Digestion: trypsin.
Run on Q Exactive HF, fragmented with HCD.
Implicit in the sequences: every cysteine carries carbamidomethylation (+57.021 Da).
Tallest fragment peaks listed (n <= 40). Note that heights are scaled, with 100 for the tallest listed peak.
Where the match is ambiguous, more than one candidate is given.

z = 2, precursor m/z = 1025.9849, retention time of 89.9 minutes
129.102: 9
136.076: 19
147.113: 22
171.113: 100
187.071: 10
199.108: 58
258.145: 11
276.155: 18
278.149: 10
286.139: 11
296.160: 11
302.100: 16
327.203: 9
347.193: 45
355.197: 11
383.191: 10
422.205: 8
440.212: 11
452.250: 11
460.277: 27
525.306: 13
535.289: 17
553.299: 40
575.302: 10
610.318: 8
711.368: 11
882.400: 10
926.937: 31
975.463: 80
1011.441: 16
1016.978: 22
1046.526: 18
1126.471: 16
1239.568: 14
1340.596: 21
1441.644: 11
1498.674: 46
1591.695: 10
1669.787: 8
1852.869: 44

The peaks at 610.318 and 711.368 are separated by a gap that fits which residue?
Here the gap is 101.050, a match for threonine (T) with its residue mass of 101.048.

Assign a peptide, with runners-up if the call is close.
TPPSGIGTTLDECFDIAEK
Match confidence: secure, 99%

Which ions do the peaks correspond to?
{"147.113": "y1", "276.155": "y2", "347.193": "y3", "460.277": "y4", "575.302": "y5", "882.400": "y7", "1011.441": "y8", "1126.471": "y9", "1239.568": "y10", "1340.596": "y11", "1441.644": "y12", "1498.674": "y13", "1852.869": "y17", "926.937": "y17 2+", "975.463": "y18 2+", "199.108": "b2", "296.160": "b3", "383.191": "b4", "440.212": "b5", "553.299": "b6", "610.318": "b7", "711.368": "b8", "1591.695": "b15", "129.102": "y1-H2O", "258.145": "y2-H2O", "278.149": "b3-H2O", "422.205": "b5-H2O", "535.289": "b6-H2O", "171.113": "a2", "355.197": "a4", "525.306": "a6", "1016.978": "prec-H2O 2+", "452.250": "PPSGI internal"}

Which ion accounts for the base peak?
The annotation at m/z 171.113 is a2, which stands for the first 2 residues (TP), charge 1+, minus CO.

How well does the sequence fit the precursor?
Error in ppm: -0.6 (calculated m/z 1025.9855).

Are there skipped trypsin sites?
No missed cleavages.

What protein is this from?
Carbamoyl phosphate synthase arginine-specific large chain, chloroplastic (CARB, Q42601), residues 234 to 252 (not unique: other genes encoding it, 2).